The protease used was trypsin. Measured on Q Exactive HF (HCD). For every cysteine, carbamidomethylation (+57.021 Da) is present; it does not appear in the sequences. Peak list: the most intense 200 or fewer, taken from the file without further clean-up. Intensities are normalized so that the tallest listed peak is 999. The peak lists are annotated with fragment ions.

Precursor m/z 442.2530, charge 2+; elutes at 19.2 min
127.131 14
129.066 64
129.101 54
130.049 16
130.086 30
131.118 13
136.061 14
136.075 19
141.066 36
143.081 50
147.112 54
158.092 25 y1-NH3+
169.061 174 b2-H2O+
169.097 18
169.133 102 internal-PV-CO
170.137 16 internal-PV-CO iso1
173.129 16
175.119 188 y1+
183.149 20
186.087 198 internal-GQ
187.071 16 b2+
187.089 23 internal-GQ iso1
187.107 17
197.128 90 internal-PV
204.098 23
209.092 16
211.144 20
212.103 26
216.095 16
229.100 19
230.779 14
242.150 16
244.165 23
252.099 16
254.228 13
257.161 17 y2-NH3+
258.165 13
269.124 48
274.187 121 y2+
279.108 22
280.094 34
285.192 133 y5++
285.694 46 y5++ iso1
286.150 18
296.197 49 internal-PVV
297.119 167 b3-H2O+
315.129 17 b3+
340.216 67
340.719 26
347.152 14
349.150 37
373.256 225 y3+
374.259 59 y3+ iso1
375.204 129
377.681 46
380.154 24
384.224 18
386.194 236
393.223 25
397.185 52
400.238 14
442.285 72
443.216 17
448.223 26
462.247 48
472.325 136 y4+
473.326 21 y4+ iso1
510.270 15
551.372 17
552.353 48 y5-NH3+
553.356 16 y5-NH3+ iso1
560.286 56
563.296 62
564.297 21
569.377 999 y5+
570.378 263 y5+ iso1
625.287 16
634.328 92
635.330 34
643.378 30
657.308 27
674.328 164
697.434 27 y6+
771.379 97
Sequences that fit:
  EGQPVVVR - 0.99
Mass error: -1.0 ppm
Matched intensity: 58%
Neutral mass: 882.491 Da
Residues whose order the peaks leave open: E1-G2